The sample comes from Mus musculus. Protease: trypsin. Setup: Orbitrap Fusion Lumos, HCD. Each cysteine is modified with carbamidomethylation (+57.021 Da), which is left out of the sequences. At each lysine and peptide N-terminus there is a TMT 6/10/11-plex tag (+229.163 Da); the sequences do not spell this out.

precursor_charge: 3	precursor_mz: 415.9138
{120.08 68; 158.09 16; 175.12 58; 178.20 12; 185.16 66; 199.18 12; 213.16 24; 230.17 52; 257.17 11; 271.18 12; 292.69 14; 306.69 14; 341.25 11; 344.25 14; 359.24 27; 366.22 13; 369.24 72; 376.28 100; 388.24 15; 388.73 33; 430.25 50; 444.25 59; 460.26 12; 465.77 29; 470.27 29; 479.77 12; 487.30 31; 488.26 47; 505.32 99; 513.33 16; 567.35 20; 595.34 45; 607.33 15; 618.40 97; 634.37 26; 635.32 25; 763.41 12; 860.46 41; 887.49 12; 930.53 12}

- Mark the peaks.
    175.12 y1+
  359.24 y3+
  487.30 y4+
  634.37 y5+
  763.41 y6+
  860.46 y7+
  306.69 b3++
  887.49 b5+
  444.25 b5++
  479.77 b6++
  158.09 y1-NH3+
  271.18 y2-NH3+
  470.27 y4-NH3+
  595.34 b3-NH3+
  120.08 imm F
  230.17 intact tag

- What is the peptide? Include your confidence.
  RPEFQALR
Confidence in the match: 99%

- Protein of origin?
  Aminoacylase-1 (Acy1, Q99JW2), residues 161 to 168.